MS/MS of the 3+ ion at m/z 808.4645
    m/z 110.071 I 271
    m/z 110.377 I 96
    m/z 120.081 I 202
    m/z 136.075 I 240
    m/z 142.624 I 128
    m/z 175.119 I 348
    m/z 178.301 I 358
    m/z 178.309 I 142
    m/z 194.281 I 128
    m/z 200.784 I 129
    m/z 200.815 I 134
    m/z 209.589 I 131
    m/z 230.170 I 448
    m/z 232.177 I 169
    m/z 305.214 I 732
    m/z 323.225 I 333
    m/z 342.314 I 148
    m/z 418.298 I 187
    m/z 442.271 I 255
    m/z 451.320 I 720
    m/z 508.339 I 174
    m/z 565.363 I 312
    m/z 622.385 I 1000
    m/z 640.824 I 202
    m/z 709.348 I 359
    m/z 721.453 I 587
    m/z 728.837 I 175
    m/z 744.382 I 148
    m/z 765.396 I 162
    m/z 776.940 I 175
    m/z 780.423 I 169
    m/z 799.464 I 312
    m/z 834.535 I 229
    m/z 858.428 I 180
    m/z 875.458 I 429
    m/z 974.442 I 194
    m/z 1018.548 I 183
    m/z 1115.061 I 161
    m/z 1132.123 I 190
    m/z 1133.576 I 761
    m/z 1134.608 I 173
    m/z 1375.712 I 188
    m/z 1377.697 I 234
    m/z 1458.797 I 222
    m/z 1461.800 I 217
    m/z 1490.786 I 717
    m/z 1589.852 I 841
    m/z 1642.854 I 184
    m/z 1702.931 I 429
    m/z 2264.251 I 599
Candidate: [+304.2071]-VK[+100.0160]DRDDFPIVLVGNK[+304.2071], probable
Modifications: a TMTpro tag on the N-terminus, succinylation on K2 and a TMTpro tag on K15; Calculated mass: 2422.3717 Da; Precursor mass error: -0.0 ppm; Share of listed intensity explained: 47%; Backbone bonds with an ion: 10 of 14; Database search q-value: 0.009; Precursor neutral mass: 2422.372 Da; Stretches of unproven order: V1-D5
Ions assigned:
    m/z 110.071 I 271 ?
    m/z 110.377 I 96 ?
    m/z 120.081 I 202 immonium F
    m/z 136.075 I 240 ?
    m/z 142.624 I 128 ?
    m/z 175.119 I 348 ?
    m/z 178.301 I 358 ?
    m/z 178.309 I 142 ?
    m/z 194.281 I 128 ?
    m/z 200.784 I 129 ?
    m/z 200.815 I 134 ?
    m/z 209.589 I 131 ?
    m/z 230.170 I 448 ?
    m/z 232.177 I 169 ?
    m/z 305.214 I 732 whole tag
    m/z 323.225 I 333 ?
    m/z 342.314 I 148 ?
    m/z 418.298 I 187 ?
    m/z 442.271 I 255 ?
    m/z 451.320 I 720 y1
    m/z 508.339 I 174 ?
    m/z 565.363 I 312 y2
    m/z 622.385 I 1000 y3
    m/z 640.824 I 202 b7++
    m/z 709.348 I 359 ?
    m/z 721.453 I 587 y4
    m/z 728.837 I 175 ?
    m/z 744.382 I 148 ?
    m/z 765.396 I 162 ?
    m/z 776.940 I 175 ?
    m/z 780.423 I 169 ?
    m/z 799.464 I 312 ?
    m/z 834.535 I 229 y5
    m/z 858.428 I 180 ?
    m/z 875.458 I 429 ?
    m/z 974.442 I 194 ?
    m/z 1018.548 I 183 b5
    m/z 1115.061 I 161 ?
    m/z 1132.123 I 190 ?
    m/z 1133.576 I 761 b6
    m/z 1134.608 I 173 ?
    m/z 1375.712 I 188 ?
    m/z 1377.697 I 234 b8
    m/z 1458.797 I 222 ?
    m/z 1461.800 I 217 ?
    m/z 1490.786 I 717 b9
    m/z 1589.852 I 841 b10
    m/z 1642.854 I 184 ?
    m/z 1702.931 I 429 b11
    m/z 2264.251 I 599 ?

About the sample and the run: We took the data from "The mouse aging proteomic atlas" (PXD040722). Species: Mus musculus. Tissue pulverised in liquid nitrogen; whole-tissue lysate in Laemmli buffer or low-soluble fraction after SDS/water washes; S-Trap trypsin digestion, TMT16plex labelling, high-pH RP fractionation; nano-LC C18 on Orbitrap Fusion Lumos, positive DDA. The sample: strain: C57BL/6J; genotype: wild type; mixed in run: ages 6, 15, 24 and 30 months. Digestion of the proteins employed trypsin. What were the spectra measured on? Orbitrap Fusion Lumos.